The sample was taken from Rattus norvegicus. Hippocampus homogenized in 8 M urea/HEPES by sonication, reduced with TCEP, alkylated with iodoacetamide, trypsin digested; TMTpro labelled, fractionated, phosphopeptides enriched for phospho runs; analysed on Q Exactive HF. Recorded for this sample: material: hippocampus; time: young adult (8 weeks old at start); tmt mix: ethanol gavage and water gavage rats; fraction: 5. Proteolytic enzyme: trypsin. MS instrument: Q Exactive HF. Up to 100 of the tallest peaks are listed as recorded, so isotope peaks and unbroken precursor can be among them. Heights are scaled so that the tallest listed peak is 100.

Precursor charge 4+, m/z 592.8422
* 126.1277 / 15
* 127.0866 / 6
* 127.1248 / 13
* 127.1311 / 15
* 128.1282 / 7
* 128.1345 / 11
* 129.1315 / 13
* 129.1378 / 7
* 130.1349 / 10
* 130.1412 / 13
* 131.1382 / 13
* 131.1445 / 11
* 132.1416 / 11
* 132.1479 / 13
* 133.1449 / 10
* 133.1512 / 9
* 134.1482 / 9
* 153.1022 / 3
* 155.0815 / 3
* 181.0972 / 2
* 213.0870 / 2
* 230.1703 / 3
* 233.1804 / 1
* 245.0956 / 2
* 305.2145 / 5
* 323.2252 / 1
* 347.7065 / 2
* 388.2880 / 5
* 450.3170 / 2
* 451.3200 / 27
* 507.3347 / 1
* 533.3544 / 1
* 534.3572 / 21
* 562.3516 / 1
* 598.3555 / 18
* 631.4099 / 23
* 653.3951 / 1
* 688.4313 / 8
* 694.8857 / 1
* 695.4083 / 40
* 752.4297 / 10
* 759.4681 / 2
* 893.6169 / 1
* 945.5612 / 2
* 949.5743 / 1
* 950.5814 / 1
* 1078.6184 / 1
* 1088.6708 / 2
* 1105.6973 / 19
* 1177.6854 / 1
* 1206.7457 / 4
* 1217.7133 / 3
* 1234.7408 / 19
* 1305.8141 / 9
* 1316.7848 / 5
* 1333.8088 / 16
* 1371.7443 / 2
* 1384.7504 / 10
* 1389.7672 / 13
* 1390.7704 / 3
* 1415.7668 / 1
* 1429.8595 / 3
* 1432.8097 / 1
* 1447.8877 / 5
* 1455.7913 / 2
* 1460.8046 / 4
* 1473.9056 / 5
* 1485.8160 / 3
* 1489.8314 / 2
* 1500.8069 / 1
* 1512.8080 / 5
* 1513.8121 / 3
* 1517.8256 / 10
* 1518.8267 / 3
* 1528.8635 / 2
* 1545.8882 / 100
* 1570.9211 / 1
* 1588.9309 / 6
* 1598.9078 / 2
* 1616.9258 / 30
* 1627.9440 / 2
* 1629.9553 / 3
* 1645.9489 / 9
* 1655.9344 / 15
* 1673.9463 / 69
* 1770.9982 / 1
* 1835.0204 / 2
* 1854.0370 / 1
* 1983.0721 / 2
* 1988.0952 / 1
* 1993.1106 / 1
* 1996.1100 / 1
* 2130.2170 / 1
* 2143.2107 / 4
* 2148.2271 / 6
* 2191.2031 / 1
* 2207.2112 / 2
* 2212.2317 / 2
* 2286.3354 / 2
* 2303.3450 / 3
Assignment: (tmtpro)-K(tmtpro)RPDEVPDAGPM(ox)K(tmtpro) [0.99]
Mods: a TMTpro tag on the N-terminus, a TMTpro tag on K1, oxidation on M12 and a TMTpro tag on K13 | Elemental formula: C85[13C]21H177N21[15N]6O30S | Mass error: -0.2 ppm | Share of listed intensity explained: 82% | From protein: Neuroplastin (Nptn, P97546) | Protein positions: 363-375 | Protein's organism: Rattus norvegicus | Observed mass: 2367.340 Da
Annotated peaks: y1 = 451.3200, y2 = 598.3555, y3 = 695.4083, y4 = 752.4297, b2 = 893.6169, b4 = 1105.6973, b5 = 1234.7408, b6 = 1333.8088, b8 = 1545.8882, b9 = 1616.9258, b10 = 1673.9463, b11 = 1770.9982, y2-CH4SO = 534.3572, y3-CH4SO = 631.4099, y4-CH4SO = 688.4313, y5-CH4SO = 759.4681, b4-NH3 = 1088.6708, b5-NH3 = 1217.7133, b6-NH3 = 1316.7848, b8-NH3 = 1528.8635, b9-H2O = 1598.9078, b10-H2O = 1655.9344, b12-CH4SO = 1854.0370, a5 = 1206.7457, a6 = 1305.8141, a9 = 1588.9309, a10 = 1645.9489, internal GP-CO = 127.0866, internal GP = 155.0815, internal PD = 213.0870, internal PM(ox) = 245.0956, whole tag = 305.2145, reporter = 126.1277, reporter = 127.1248, reporter = 127.1311, reporter = 128.1282, reporter = 128.1345, reporter = 129.1315, reporter = 129.1378, reporter = 130.1349, reporter = 130.1412, reporter = 131.1382, reporter = 131.1445, reporter = 132.1416, reporter = 132.1479, reporter = 133.1449, reporter = 133.1512, reporter = 134.1482